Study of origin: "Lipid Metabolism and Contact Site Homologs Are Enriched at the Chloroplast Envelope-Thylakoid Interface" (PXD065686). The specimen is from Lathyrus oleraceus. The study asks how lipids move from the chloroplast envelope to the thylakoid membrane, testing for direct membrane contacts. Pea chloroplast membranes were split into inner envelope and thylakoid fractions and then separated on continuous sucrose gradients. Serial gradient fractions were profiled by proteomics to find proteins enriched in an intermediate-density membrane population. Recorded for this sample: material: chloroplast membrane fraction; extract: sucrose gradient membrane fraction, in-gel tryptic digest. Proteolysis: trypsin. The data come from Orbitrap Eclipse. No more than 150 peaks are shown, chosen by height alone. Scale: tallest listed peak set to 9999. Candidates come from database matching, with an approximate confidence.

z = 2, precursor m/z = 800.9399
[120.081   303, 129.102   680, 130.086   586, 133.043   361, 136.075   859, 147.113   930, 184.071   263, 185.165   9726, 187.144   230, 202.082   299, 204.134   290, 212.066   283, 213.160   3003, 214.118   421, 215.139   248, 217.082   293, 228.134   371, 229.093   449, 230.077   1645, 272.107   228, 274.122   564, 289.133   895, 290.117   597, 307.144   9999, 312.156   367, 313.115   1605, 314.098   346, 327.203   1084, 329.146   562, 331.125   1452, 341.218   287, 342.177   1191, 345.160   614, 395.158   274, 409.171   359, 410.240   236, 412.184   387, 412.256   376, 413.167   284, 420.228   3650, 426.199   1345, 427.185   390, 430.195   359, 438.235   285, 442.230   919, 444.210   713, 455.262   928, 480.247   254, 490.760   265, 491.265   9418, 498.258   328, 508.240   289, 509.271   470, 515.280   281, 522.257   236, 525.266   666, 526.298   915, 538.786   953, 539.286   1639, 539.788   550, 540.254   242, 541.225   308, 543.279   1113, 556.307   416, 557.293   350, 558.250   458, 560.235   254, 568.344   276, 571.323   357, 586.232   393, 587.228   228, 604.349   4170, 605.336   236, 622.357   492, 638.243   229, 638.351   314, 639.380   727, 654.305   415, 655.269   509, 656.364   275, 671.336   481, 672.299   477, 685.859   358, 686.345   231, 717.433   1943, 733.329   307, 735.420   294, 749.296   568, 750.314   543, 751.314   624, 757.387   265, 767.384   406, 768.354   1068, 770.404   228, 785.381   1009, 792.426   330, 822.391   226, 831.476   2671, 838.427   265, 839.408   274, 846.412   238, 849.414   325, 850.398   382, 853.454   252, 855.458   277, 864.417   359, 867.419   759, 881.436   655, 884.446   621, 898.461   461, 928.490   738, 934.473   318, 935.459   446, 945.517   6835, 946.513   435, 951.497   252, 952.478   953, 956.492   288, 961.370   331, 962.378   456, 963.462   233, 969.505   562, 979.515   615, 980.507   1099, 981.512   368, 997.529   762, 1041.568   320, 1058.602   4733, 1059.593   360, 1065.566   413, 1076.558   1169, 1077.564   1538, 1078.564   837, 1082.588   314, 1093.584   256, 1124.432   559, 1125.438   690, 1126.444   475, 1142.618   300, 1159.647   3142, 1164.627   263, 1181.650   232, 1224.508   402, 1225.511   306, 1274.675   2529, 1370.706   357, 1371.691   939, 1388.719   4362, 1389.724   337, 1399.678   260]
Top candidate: LVNDTLNNLIAIC[Carbamidomethyl]K, 99%
Molecular formula: C69H121N19O22S; Intensity explained: 71%; Source protein: Protein LUTEIN DEFICIENT 5, chloroplastic (KIW84_033458, A0A9D4XWY2); Neutral mass: 1599.865 Da; Order not shown by the fragments: L1-V2
Assigned peaks: y1-H2O = 129.102 | y1-NH3 = 130.086 | C(cam) immonium = 133.043 | y1 = 147.113 | a2 = 185.165 | internal TL-CO = 187.144 | internal ND-CO = 202.082 | b2 = 213.160 | internal VN = 214.118 | internal TL = 215.139 | internal DT = 217.082 | internal LN = 228.134 | internal NN = 229.093 | internal ND = 230.077 | internal IC[Carbamidomethyl] = 274.122 | y2-H2O = 289.133 | y2-NH3 = 290.117 | y2 = 307.144 | internal NDT-H2O = 313.115 | b3 = 327.203 | internal VND = 329.146 | internal NDT = 331.125 | internal NLI = 341.218 | internal LNN = 342.177 | internal AIC[Carbamidomethyl] = 345.160 | internal NLIA = 412.256 | y3 = 420.228 | internal VNDT = 430.195 | b4 = 442.230 | internal NDTL = 444.210 | internal LNNL = 455.262 | y4 = 491.265 | a5 = 515.280 | b5-H2O = 525.266 | b5 = 543.279 | y10-H2O²⁺ = 571.323 | y5 = 604.349 | b6-H2O = 638.351 | b6 = 656.364 | y12-H2O²⁺ = 685.859 | y12-NH3²⁺ = 686.345 | y6 = 717.433 | b7 = 770.404 | p-NH3²⁺ = 792.426 | y7 = 831.476 | b8-NH3 = 867.419 | b8 = 884.446 | y8-NH3 = 928.490 | y8 = 945.517 | y8+i = 946.513 | b9-H2O = 979.515 | b9-NH3 = 980.507 | b9-NH3+i = 981.512 | b9 = 997.529 | y9-NH3 = 1041.568 | y9 = 1058.602 | b10-NH3 = 1093.584 | y10-NH3 = 1142.618 | y10 = 1159.647 | b11-NH3 = 1164.627 | b11 = 1181.650 | y11 = 1274.675 | y12-H2O = 1370.706 | y12-NH3 = 1371.691 | y12 = 1388.719 | y12+i = 1389.724
Looks chimeric with: M[Oxidation]DSHVYPDYVVPPSYDSLLGK, 3+, precursor 800.05. Ions: y2 = 204.134 | b5 = 586.232 | b6 = 749.296 | b8 = 961.370 | y10 = 1076.558 | b9 = 1124.432